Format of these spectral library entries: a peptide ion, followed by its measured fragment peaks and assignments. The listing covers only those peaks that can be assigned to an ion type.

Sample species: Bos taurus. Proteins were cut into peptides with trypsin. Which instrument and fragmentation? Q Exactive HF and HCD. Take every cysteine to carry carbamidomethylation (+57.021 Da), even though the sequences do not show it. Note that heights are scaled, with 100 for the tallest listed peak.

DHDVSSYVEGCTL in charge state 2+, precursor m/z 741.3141
110.072 ... 97 "immonium H"
133.042 ... 26 "immonium C(cam)"
136.076 ... 44 "immonium Y"
215.140 ... 100 "y2-H2O+"
233.150 ... 61 "y2+"
253.095 ... 56 "b2+"
368.118 ... 44 "b3+"
467.184 ... 58 "b4+"
554.226 ... 36 "b5+"
623.244 ... 29 "b6-H2O+"
786.304 ... 85 "b7-H2O+"
903.382 ... 87 "b8+"
1032.428 ... 33 "b9+"
Estimated probability: 99%